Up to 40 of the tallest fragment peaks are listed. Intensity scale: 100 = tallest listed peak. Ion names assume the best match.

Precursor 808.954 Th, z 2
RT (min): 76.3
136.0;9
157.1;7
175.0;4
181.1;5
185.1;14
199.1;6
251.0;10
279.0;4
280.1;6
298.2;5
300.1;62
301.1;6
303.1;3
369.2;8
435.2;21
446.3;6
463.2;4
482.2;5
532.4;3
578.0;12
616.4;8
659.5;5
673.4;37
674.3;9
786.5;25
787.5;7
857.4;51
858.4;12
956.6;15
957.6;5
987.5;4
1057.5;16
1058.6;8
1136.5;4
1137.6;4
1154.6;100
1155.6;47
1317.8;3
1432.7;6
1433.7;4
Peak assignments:
y1 175.0
y4 446.3
y6 616.4
y7 673.4
y8 786.5
y9 857.4
y10 956.6
y11 1057.5
y12 1154.6
y12²⁺ 578.0
y13 1317.8
y13²⁺ 659.5
y14 1432.7
b2 185.1
b3 300.1
b4 463.2
b11 1058.6
y12-H2O 1136.5
y12-NH3 1137.6
a4 435.2
a5 532.4
imm(Y) 136.0
y7 13C 674.3
y8 13C 787.5
y9 13C 858.4
y10 13C 957.6
y12 13C 1155.6
y14 13C 1433.7
Candidate: LADYPTVAIGGISLAR (confident, 99%)
Molecular formula: C73H121N19O22 | Calculated monoisotopic mass: 1615.8934 Da | Explained intensity: 88% | Backbone bonds with an ion: 12 of 15

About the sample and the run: Peptides were generated by digestion with trypsin. Run on Orbitrap Fusion, fragmented with HCD. MS2 resolution: low (0.5 m/z tolerance).